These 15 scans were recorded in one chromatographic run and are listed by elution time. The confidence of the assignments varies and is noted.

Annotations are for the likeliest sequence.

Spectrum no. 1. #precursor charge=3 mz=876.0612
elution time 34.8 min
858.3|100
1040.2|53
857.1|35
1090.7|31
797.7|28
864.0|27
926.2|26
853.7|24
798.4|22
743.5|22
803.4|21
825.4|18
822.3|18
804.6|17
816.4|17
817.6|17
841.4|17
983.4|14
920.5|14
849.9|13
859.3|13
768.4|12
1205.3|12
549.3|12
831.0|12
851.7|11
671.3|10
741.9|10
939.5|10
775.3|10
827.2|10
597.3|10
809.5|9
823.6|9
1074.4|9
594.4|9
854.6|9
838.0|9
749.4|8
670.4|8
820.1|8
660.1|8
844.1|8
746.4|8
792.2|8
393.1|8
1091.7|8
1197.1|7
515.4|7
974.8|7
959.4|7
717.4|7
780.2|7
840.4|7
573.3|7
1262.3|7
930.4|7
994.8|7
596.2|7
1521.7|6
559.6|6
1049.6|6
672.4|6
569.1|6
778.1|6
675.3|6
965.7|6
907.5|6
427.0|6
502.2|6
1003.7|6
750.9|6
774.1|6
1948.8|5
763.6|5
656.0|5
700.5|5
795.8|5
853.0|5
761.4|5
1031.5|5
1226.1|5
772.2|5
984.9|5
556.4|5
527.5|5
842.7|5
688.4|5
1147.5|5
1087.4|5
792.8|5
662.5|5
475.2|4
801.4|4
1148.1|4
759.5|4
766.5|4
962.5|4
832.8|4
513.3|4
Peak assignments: [(549.3, "y5"), (660.1, "b6 or y12++"), (662.5, "y6"), (717.4, "y13++"), (749.4, "y7"), (768.4, "b14++ or y14++"), (774.1, "b7"), (816.4, "y15-H2O++"), (823.6, "b15-H2O++"), (825.4, "y15++"), (926.2, "y17++"), (959.4, "b9-NH3"), (962.5, "y9"), (983.4, "y18++"), (1040.2, "y19++"), (1074.4, "b10-NH3"), (1090.7, "y10"), (1091.7, "y10 isotope"), (1148.1, "y21++"), (1205.3, "y22++")]
Top hit: DTNNTNNSDN[Deamidated]TNNDKNVSISIDSK as its M+1 isotope (confidence 20%); else DTNNTNNSDNTNNDKNVSISIDSK as its M+2 isotope (confidence 15%); else DTNNTNNSDNTNN[Deamidated]DKNVSISIDSK as its M+1 isotope (confidence 15%); else DTNNTNNSDNTNNDKN[Deamidated]VSISIDSK as its M+1 isotope (confidence 15%)

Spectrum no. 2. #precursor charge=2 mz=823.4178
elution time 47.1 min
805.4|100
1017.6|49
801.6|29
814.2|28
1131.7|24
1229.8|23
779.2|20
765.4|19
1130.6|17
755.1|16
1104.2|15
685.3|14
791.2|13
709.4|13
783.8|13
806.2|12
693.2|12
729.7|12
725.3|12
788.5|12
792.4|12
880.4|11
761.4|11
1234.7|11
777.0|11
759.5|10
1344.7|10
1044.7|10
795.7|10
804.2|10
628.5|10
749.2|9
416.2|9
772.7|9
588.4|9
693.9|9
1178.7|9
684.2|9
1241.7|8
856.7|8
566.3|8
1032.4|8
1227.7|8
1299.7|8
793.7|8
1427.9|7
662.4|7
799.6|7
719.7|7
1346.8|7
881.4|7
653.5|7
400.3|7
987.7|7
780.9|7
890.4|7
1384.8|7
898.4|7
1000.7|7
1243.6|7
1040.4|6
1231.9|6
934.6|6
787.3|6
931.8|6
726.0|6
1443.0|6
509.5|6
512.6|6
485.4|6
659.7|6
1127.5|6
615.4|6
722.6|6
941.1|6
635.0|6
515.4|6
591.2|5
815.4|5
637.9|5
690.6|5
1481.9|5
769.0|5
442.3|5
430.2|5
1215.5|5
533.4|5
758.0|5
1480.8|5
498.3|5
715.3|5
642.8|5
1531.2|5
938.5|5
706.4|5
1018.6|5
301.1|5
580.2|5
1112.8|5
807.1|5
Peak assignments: [(400.3, "y4-H2O"), (416.2, "b4"), (498.3, "b5-NH3"), (533.4, "y5"), (566.3, "y10++"), (615.4, "y11++"), (628.5, "b6"), (765.4, "y7 or b7"), (772.7, "y14++"), (814.2, "p-H2O++"), (880.4, "y8 or b8"), (1017.6, "y9"), (1018.6, "y9 isotope"), (1130.6, "y10"), (1227.7, "b11"), (1229.8, "y11"), (1480.8, "b14-H2O")]
Top hit: TTNVVLHDTMDASLK as its M+1 isotope (confidence 99%)

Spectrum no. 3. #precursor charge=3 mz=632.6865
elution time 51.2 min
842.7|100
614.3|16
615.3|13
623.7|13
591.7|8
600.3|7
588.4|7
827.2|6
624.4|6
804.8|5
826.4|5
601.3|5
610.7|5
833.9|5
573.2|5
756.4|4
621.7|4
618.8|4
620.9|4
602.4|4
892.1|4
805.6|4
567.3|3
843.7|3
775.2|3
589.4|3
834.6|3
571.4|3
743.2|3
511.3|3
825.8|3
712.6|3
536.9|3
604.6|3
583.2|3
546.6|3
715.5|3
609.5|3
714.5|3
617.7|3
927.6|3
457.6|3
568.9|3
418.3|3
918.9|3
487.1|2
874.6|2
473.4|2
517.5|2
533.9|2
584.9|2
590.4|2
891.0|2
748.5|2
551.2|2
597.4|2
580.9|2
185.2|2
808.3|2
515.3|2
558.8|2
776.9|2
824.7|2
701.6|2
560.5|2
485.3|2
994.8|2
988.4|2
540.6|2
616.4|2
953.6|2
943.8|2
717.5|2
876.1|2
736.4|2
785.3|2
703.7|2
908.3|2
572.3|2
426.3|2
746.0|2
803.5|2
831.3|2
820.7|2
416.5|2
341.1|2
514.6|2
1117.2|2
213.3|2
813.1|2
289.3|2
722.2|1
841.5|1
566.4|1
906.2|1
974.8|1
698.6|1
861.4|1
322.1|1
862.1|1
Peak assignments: [(185.2, "a2"), (473.4, "y5"), (591.7, "b11++"), (609.5, "b6"), (714.5, "y7"), (842.7, "y16++"), (892.1, "y17++")]
Top hit: LVNGKPEVDTQ[Deamidated]LQALAAK (confidence 30%); else LVNGKPEVDTQLQ[Deamidated]ALAAK (confidence 30%); else LVN[Deamidated]GKPEVDTQLQALAAK (confidence 25%)

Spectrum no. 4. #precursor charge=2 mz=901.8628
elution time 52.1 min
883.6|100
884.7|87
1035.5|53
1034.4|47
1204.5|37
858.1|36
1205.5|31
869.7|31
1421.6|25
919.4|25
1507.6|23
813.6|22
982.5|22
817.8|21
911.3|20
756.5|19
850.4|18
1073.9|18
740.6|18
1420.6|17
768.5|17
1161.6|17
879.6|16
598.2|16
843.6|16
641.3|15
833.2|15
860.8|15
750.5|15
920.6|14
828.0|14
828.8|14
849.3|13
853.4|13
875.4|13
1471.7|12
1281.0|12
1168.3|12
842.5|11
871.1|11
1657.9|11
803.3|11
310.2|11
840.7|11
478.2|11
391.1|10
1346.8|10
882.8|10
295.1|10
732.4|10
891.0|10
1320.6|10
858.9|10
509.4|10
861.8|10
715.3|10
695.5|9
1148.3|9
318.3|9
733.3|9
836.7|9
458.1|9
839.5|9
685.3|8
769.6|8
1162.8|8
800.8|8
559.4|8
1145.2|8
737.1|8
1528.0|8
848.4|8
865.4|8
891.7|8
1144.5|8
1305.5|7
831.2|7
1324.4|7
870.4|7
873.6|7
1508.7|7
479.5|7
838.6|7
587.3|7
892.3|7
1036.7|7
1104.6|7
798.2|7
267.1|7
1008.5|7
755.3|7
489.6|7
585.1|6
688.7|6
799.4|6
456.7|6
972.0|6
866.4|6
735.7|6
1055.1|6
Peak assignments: [(267.1, "a2"), (295.1, "b2"), (391.1, "y3"), (478.2, "y4"), (598.2, "b5"), (641.3, "y5"), (756.5, "y6"), (768.5, "b7"), (769.6, "b7 isotope"), (828.0, "y14++"), (865.4, "b8-H2O"), (883.6, "b8"), (892.3, "p-H2O++"), (919.4, "y7"), (1034.4, "y8"), (1144.5, "b10-NH3"), (1161.6, "b10"), (1204.5, "y10"), (1205.5, "y10 isotope"), (1324.4, "b11"), (1420.6, "y12"), (1507.6, "y13"), (1508.7, "y13 isotope")]
Top hit: M[Oxidation]FSTDGIDYDYSEDK as its M+1 isotope (confidence 99%)

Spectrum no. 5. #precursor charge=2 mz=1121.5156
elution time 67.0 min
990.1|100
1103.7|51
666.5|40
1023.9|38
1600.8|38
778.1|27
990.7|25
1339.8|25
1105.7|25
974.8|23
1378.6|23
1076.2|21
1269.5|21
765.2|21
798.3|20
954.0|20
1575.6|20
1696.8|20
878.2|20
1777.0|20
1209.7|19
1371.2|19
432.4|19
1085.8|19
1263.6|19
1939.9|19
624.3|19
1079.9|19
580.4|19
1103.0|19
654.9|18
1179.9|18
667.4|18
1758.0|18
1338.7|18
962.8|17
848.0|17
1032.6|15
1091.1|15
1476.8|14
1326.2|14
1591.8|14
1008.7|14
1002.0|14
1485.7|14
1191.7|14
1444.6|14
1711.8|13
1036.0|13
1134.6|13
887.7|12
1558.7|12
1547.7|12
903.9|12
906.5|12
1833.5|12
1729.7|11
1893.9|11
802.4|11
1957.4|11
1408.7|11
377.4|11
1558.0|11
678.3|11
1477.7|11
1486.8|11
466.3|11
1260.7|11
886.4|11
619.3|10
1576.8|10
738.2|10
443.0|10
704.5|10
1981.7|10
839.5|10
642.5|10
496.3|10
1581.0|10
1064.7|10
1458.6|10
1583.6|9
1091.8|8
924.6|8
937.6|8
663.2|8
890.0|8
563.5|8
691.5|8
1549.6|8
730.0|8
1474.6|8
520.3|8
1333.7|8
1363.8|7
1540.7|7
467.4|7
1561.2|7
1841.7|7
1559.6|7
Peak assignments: [(466.3, "y4"), (496.3, "b5-NH3"), (624.3, "b6-H2O"), (642.5, "b6"), (666.5, "y6"), (667.4, "y6 isotope"), (738.2, "b7-H2O"), (765.2, "y7"), (886.4, "b8-NH3"), (1032.6, "b9"), (1036.0, "y18++"), (1209.7, "y11"), (1338.7, "y12"), (1458.6, "b13-H2O"), (1485.7, "y13"), (1486.8, "y13 isotope"), (1558.7, "b14-NH3"), (1559.6, "b14-NH3 isotope"), (1575.6, "b14"), (1576.8, "b14 isotope"), (1711.8, "y15-NH3"), (1841.7, "y16"), (1939.9, "y17-NH3")]
Top hit: VANDIENM[Oxidation]EEDTVVSLGFDK as its M+1 isotope (confidence 85%); else VANDIEN[Deamidated]M[Oxidation]EEDTVVSLGFDK (confidence 5%)

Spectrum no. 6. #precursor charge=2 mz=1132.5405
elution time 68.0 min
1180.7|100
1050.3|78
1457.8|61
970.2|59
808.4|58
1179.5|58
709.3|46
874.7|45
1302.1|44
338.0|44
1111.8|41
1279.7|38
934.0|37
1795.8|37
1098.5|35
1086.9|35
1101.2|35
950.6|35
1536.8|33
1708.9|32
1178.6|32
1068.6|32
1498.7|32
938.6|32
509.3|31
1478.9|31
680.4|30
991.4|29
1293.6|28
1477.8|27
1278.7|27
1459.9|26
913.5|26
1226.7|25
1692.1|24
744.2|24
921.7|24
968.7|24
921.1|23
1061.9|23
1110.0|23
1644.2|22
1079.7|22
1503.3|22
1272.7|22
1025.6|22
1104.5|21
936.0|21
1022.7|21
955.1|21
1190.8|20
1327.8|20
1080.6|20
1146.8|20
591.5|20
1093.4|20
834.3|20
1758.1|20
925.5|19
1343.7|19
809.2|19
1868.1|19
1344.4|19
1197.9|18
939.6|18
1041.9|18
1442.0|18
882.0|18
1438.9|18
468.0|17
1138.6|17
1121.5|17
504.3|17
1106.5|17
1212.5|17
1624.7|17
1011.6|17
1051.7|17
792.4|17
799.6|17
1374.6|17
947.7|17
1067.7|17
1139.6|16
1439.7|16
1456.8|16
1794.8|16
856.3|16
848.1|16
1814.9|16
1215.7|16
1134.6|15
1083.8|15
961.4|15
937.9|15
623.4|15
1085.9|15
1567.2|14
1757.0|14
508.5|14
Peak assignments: [(623.4, "y5"), (808.4, "y7"), (809.2, "y7 isotope"), (1050.3, "y9"), (1179.5, "y10"), (1278.7, "y11"), (1343.7, "b14"), (1374.6, "y12-NH3"), (1456.8, "b15"), (1478.9, "y13"), (1624.7, "b17-NH3"), (1794.8, "y17"), (1795.8, "b19-H2O")]
Top hit: GELVASGDGSLVEEINAN[Deamidated]GFER (confidence 80%)

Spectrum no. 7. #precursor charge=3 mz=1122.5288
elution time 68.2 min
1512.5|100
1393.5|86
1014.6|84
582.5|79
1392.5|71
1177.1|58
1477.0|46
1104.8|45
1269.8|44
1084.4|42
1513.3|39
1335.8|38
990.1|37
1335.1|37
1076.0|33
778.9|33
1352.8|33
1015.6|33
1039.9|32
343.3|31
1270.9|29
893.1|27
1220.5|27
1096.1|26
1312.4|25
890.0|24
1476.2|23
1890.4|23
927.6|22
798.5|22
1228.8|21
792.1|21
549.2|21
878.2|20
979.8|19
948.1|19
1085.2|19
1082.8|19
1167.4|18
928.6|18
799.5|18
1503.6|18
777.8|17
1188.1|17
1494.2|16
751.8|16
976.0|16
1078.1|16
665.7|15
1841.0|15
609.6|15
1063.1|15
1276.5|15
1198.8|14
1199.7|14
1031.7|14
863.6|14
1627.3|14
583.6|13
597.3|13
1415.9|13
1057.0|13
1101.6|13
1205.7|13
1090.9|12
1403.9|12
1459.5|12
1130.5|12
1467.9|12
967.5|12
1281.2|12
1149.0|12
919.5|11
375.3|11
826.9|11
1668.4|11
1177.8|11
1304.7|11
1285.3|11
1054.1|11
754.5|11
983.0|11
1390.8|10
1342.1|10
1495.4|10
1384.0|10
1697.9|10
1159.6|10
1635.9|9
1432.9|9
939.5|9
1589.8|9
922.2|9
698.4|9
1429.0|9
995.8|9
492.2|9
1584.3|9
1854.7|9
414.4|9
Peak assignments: [(343.3, "y3"), (375.3, "b3"), (414.4, "y4"), (582.5, "y6"), (583.6, "y6 isotope"), (778.9, "b14++"), (798.5, "y8"), (893.1, "b16++"), (927.6, "y9"), (1014.6, "y10"), (1015.6, "y10 isotope"), (1084.4, "b21++"), (1198.8, "y12"), (1220.5, "b24++"), (1269.8, "y13"), (1270.9, "y13 isotope"), (1335.1, "b26++"), (1352.8, "y27++"), (1392.5, "b27++"), (1467.9, "b29-H2O++"), (1477.0, "b29++"), (1512.5, "b30++")]
Top hit: RAFEGTDFAQ[Deamidated]LDGM[Oxidation]LDGPSAAAISETDPAAPAR (confidence 80%); else RAFEGTDFAQLDGM[Oxidation]LDGPSAAAISETDPAAPAR as its M+1 isotope (confidence 10%)

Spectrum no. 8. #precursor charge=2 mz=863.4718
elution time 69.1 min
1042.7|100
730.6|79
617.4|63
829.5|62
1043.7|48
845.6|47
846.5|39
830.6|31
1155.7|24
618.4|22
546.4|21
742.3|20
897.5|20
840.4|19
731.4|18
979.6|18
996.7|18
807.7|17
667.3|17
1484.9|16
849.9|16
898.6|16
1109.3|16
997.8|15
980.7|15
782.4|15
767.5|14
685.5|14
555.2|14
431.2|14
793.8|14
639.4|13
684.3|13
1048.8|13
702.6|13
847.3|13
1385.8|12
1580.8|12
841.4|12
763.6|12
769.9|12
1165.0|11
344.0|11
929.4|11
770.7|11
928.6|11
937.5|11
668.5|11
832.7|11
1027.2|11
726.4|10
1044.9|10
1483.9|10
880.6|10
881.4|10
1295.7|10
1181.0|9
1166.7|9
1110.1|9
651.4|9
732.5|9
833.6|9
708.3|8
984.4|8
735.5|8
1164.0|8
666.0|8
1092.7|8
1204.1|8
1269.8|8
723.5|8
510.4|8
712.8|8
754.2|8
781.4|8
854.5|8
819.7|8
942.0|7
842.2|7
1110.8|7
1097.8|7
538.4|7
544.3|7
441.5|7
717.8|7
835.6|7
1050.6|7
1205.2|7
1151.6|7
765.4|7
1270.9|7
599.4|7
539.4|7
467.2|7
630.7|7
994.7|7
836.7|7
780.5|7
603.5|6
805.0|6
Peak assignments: [(431.2, "y4"), (546.4, "y5"), (599.4, "y6-H2O"), (617.4, "y6"), (618.4, "y6 isotope"), (667.3, "b6-NH3"), (730.6, "y7"), (731.4, "y7 isotope"), (780.5, "b7-H2O"), (781.4, "b7-NH3"), (829.5, "y8"), (830.6, "y8 isotope"), (854.5, "p-H2O++"), (880.6, "b8-NH3"), (897.5, "b8"), (928.6, "y9"), (979.6, "b9-NH3"), (996.7, "b9"), (1042.7, "y10"), (1043.7, "y10 isotope"), (1092.7, "b10-NH3"), (1155.7, "y11"), (1269.8, "y12"), (1270.9, "y12 isotope"), (1295.7, "b12"), (1483.9, "y14")]
Top hit: IEVDNINVVIAN[Deamidated]GINK (confidence 98%)

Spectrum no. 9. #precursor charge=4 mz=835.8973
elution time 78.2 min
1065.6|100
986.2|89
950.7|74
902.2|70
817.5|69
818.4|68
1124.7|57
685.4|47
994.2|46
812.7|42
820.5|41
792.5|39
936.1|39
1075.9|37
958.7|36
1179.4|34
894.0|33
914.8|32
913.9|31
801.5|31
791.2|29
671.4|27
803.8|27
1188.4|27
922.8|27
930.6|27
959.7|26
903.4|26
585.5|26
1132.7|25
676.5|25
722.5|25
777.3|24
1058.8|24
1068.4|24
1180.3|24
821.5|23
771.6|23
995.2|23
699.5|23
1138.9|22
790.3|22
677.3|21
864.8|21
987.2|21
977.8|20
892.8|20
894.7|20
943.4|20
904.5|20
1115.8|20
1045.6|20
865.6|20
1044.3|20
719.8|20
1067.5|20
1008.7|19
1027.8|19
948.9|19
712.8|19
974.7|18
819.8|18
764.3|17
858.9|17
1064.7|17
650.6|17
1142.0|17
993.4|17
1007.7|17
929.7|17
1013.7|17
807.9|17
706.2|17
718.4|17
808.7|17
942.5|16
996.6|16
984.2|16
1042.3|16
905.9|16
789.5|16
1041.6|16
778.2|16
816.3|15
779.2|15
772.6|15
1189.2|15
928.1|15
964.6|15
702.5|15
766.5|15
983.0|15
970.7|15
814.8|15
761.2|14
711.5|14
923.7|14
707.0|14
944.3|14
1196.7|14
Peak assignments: [(685.4, "b11++"), (718.4, "b6"), (812.7, "y14++"), (817.5, "b7"), (858.9, "b14++"), (894.0, "y15++"), (936.1, "b23+++"), (950.7, "y16++"), (986.2, "y17++"), (1041.6, "b17++ or y9-NH3"), (1067.5, "y18++"), (1075.9, "y27+++"), (1124.7, "y19++")]
Top hit: DRDIAM[Oxidation]VFQNYALYPHMTVYDNMAFGLK as its M+1 isotope (confidence 80%); else DRDIAMVFQNYALYPHM[Oxidation]TVYDNMAFGLK as its M+1 isotope (confidence 10%)

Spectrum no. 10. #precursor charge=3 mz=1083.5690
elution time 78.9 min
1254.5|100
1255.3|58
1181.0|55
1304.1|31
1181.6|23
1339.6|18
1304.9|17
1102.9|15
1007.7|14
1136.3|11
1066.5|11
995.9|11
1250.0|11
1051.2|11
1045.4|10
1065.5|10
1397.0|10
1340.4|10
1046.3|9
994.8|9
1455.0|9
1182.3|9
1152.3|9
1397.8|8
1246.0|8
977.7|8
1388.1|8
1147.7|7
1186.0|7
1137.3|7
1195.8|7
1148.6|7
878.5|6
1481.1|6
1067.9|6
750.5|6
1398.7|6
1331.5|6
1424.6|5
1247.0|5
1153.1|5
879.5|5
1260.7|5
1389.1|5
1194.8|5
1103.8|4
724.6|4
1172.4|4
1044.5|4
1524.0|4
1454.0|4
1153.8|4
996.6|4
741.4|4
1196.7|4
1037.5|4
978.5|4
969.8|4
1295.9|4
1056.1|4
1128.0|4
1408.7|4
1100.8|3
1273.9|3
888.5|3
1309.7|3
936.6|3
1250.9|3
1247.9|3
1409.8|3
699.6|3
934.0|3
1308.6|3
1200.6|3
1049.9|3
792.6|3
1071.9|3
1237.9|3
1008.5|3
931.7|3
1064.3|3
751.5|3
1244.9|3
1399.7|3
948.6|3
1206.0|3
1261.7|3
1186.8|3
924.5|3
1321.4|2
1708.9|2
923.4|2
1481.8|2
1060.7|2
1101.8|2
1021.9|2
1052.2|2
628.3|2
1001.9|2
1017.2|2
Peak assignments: [(741.4, "b7"), (750.5, "y6"), (751.5, "y6 isotope"), (878.5, "y7"), (888.5, "b8"), (977.7, "y8"), (978.5, "y8 isotope"), (994.8, "b18++"), (995.9, "y17++"), (1007.7, "y27+++"), (1044.5, "b10"), (1045.4, "y18++"), (1102.9, "y19++"), (1136.3, "b21++"), (1147.7, "y10"), (1148.6, "y10 isotope"), (1181.0, "y21++"), (1250.0, "b23++"), (1254.5, "y22++"), (1260.7, "y11"), (1261.7, "y11 isotope"), (1304.1, "y23++"), (1339.6, "y24++"), (1397.0, "y25++")]
Top hit: IDLNDAVFGVDVN[Deamidated]EHLVHLAVVQYLANNR (confidence 40%); else IDLNDAVFGVDVNEHLVHLAVVQ[Deamidated]YLANNR (confidence 25%); else IDLNDAVFGVDVNEHLVHLAVVQYLAN[Deamidated]NR (confidence 10%); else IDLNDAVFGVDVNEHLVHLAVVQYLANN[Deamidated]R (confidence 10%)

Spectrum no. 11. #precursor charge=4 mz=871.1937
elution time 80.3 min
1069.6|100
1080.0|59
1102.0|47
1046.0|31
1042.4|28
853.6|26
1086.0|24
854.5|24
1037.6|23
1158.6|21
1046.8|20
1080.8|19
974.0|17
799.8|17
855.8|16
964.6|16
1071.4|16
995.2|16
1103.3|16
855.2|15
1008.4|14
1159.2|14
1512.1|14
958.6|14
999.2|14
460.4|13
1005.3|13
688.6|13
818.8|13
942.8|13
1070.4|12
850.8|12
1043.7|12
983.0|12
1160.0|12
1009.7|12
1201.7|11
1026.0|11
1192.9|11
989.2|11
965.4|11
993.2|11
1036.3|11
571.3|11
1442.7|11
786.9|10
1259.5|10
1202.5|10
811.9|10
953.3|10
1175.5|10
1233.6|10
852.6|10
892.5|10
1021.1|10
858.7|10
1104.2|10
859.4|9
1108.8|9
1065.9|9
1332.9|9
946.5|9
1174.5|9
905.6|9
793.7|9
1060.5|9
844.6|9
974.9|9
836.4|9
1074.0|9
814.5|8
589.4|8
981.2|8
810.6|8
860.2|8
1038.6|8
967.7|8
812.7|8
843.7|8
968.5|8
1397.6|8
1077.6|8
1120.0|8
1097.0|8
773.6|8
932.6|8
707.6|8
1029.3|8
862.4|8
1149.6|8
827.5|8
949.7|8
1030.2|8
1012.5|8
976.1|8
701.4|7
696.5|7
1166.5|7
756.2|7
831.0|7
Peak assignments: [(460.4, "y4"), (571.3, "y5-H2O"), (589.4, "y5"), (688.6, "y6"), (946.5, "y8-H2O"), (964.6, "y8 or y16++"), (1012.5, "b9"), (1029.3, "y17++"), (1102.0, "b19++"), (1166.5, "y10"), (1201.7, "b21++"), (1332.9, "b23++")]
Top hit: ILIVEDEEAIADLEKDYLELSDFEVEIATR as its M+1 isotope (confidence 90%)

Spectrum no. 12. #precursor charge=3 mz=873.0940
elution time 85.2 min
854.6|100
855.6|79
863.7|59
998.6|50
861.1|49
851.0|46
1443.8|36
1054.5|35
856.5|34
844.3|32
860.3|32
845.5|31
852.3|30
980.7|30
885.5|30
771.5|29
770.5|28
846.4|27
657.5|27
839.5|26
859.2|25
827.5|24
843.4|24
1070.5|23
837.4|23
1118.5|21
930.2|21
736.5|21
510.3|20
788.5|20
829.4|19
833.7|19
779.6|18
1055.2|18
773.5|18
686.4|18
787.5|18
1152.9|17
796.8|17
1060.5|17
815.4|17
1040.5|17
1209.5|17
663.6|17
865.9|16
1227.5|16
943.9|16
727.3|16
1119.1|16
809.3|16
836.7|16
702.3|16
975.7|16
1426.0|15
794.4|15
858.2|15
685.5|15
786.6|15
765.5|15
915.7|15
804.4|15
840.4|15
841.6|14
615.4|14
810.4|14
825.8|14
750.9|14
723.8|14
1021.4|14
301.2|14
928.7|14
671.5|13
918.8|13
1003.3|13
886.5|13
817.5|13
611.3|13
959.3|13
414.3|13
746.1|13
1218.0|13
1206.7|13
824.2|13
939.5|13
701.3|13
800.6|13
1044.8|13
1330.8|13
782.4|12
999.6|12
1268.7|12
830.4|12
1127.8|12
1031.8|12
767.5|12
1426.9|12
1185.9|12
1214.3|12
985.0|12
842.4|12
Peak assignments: [(510.3, "y4"), (657.5, "y5"), (671.5, "b6-H2O"), (746.1, "b13++"), (770.5, "y6"), (788.5, "b7"), (794.4, "y13++"), (851.0, "y14++"), (885.5, "y7"), (886.5, "y7 isotope"), (915.7, "y15++ or b16-H2O++"), (998.6, "y8"), (999.6, "y8 isotope"), (1054.5, "b18++"), (1119.1, "b19++")]
Top hit: QLYNLGVEIEEN[Deamidated]SELDLFESFK (confidence 80%)

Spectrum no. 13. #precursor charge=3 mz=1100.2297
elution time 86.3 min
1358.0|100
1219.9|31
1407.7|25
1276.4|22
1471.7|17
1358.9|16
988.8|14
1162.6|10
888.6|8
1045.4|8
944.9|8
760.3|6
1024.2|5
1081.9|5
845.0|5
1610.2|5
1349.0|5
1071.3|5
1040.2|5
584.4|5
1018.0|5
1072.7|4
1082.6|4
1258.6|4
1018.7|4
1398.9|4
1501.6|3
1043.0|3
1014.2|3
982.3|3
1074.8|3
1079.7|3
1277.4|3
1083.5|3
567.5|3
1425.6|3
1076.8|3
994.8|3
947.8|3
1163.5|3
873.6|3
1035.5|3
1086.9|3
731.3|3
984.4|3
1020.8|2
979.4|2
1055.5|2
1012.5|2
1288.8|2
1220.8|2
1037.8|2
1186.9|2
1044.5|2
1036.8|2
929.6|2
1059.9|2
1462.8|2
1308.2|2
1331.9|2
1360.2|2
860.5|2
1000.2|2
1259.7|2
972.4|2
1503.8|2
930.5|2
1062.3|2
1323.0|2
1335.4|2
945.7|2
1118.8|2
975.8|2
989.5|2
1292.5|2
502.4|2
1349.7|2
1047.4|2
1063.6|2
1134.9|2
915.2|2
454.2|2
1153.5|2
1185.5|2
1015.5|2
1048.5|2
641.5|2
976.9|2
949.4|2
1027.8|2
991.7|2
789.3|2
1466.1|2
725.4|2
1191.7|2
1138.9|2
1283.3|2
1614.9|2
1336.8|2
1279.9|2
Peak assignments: [(584.4, "b5"), (860.5, "b7"), (929.6, "y8-H2O"), (988.8, "y19++"), (1044.5, "b9-H2O"), (1162.6, "y22++"), (1219.9, "y23++"), (1276.4, "y24++ or y11"), (1358.0, "y25++"), (1407.7, "y26++"), (1471.7, "y27++")]
Top hit: DLQQVYLDSFLSISGIGEGDITETVN[Deamidated]KLDK (confidence 35%); else DLQQVYLDSFLSISGIGEGDITETVNKLDK as its M+1 isotope (confidence 25%)

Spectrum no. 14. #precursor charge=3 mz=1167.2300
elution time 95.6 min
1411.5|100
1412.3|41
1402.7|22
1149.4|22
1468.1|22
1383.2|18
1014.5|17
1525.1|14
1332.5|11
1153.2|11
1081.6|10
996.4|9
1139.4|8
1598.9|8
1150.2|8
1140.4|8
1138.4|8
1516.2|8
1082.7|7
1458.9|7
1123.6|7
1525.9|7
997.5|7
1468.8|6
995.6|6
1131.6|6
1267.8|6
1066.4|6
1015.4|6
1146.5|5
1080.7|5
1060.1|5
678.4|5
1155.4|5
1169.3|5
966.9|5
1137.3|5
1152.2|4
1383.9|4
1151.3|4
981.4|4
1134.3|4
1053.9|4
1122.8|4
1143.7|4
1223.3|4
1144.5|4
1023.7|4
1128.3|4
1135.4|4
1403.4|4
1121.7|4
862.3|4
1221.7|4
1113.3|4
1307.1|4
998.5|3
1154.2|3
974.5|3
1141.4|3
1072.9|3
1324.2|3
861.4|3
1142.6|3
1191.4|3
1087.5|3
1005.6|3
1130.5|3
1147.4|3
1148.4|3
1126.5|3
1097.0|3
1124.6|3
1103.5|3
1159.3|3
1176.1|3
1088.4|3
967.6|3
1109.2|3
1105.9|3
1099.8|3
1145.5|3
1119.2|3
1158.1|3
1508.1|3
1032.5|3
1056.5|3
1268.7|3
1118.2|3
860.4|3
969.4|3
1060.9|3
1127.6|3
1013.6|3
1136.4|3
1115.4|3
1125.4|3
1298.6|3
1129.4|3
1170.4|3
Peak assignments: [(678.4, "b6"), (1332.5, "y23++"), (1383.2, "y24++"), (1402.7, "y12-H2O or y25-H2O++"), (1411.5, "y25++"), (1468.1, "y26++"), (1525.1, "y27++"), (1598.9, "y28++")]
Top hit: SSEFNLGTEDFILLLALESDIDEN[Deamidated]FHIDSSK (confidence 25%); else SSEFNLGTEDFILLLALESDIDENFHIDSSK as its M+1 isotope (confidence 5%)

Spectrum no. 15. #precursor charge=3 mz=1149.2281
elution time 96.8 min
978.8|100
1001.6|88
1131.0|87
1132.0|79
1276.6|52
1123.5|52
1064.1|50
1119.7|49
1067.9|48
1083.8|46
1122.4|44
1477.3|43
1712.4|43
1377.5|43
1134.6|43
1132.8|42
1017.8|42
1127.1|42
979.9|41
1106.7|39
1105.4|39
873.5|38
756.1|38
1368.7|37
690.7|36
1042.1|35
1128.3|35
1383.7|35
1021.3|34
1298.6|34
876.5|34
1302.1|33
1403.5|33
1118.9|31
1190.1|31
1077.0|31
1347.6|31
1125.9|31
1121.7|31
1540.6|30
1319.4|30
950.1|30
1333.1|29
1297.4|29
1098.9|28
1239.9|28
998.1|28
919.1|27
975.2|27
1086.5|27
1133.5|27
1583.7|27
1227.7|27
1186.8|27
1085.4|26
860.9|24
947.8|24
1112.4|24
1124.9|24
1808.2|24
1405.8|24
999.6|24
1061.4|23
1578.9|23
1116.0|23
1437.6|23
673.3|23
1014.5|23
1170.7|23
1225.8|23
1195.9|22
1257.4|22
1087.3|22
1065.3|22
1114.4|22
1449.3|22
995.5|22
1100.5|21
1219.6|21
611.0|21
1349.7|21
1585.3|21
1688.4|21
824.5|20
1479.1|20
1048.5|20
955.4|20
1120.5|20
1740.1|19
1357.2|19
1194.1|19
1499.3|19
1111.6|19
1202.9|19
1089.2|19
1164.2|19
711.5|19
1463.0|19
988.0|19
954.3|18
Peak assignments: -
Top hit: unassigned

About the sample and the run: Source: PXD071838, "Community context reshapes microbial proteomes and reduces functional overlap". Seven gut bacterial species were grown in YCFA medium with wheat straw fiber or fructose as single cultures, pairwise cultures and four-member consortia to test how community partners reshape each species' proteome. Cell pellets and culture supernatants were profiled by GeLC-MS/MS or fractionated shotgun proteomics. Protein digestion was performed with trypsin. Which fragmentation method? CID. MS2 resolution: low (0.5 m/z tolerance).